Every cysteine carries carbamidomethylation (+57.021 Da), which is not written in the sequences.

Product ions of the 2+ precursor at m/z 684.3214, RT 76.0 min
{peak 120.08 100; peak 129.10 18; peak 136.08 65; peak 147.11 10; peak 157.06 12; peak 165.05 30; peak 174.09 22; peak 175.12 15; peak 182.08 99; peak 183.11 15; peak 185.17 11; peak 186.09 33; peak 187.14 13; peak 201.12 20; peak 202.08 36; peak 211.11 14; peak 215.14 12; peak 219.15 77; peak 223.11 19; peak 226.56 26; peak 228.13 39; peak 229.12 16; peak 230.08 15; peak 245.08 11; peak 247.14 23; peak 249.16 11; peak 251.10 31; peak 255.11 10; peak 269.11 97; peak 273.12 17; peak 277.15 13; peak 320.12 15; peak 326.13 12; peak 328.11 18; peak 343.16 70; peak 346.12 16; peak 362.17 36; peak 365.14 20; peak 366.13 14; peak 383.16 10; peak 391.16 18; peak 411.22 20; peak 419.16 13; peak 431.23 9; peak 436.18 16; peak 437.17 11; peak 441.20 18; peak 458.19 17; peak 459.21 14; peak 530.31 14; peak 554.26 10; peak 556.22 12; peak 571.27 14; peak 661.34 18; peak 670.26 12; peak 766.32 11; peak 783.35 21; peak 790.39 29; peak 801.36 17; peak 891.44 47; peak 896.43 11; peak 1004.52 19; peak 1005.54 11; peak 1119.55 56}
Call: LNDLDETIANSY
Probability: 0.99
Chemical formula: C58H90N14O24
Precursor error: +2.2 ppm
Intensity explained: 41%
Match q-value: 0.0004
From protein: S-layer protein (Ferpe_1923, H9UEM9)
Protein's organism: Fervidobacterium pennivorans
Precursor neutral mass: 1366.628 Da
Specificity: one end was not made by the enzyme
Fragment annotation: 182.08 is y1 | 269.11 is y2 | 343.16 is b3 | 136.08 is Y immonium | 228.13 is b2 | 251.10 is y2-H2O | 783.35 is b7-H2O | 365.14 is y3-H2O | 328.11 is internal DET-H2O | 458.19 is internal NDLD | 801.36 is b7 | 273.12 is internal ANS | 436.18 is y4-H2O | 346.12 is internal DET | 366.13 is y3-NH3 | 571.27 is b5 | 211.11 is b2-NH3 | 459.21 is internal LDET | 437.17 is y4-NH3 | 896.43 is b8-H2O | 383.16 is y3 | 255.11 is internal ANS-H2O

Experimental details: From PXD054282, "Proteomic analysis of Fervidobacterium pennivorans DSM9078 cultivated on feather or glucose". Material from Fervidobacterium pennivorans DSM 9078 was analysed. The sample: strain: DSM 9078; genome: CP003260. Digestion enzyme: trypsin. The instrument was Orbitrap Exploris 480.